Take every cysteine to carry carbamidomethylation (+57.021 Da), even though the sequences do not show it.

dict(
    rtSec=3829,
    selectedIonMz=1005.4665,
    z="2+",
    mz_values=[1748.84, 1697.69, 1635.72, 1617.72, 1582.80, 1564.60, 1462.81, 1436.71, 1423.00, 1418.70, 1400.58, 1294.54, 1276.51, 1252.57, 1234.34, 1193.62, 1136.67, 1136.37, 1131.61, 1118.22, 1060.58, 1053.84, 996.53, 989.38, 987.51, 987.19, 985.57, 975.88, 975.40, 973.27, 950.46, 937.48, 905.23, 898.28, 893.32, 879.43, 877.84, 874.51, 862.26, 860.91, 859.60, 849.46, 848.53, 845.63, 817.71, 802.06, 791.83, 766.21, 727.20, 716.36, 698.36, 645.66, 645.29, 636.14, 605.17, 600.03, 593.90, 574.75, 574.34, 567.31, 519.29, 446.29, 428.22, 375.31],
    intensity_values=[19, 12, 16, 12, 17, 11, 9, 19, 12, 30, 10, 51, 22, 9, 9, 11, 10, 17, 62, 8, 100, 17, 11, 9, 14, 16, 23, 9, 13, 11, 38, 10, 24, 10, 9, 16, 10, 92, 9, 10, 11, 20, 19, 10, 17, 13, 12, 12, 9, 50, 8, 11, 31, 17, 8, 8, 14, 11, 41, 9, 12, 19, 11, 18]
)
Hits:
* IAQDCQYAGEGTAAGAALSR | 0.99
Calculated mass: 2008.9273 Da | Error: -4.4 ppm | Matched intensity: 66% | Cleavages seen: 11 of 19 | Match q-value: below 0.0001 | Protein match: Myosin motor domain-containing protein (AB1Y20_003399, A0AB34JD81) | Protein positions: 159-178 | Observed mass: 2008.918 Da | Order not shown by the fragments: I1-Q3, C5-Y7, G9-E10, T12-A13, G15-A16, S19-R20
Fragment ions:
  375.31 y3
  428.22 b4
  446.29 y4
  574.34 y6
  645.29 y7
  698.36 b6-H2O
  716.36 b6 or y8
  791.83 y16++
  849.46 y17++
  874.51 y10
  879.43 b7
  950.46 b8
  985.57 y11-H2O
  989.38 b9-H2O
  996.53 parent-H2O++
  1060.58 y12
  1131.61 y13
  1136.37 b10
  1193.62 b11
  1276.51 b12-H2O
  1294.54 b12 or y14
  1418.70 b14-H2O
  1436.71 b14
  1564.60 b16
  1582.80 y16
  1617.72 b17-H2O
  1635.72 b17
  1697.69 y17
  1748.84 b18

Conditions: Organism: Prymnesium parvum. Experimental condition: strain: 12B1; material: lyophilized cell pellet; extract: tryptic peptides (urea/SDS lysate). The protease here was trypsin. Setup: Orbitrap Fusion, CID. Fragments were measured at unit resolution, so match them within 0.5 m/z.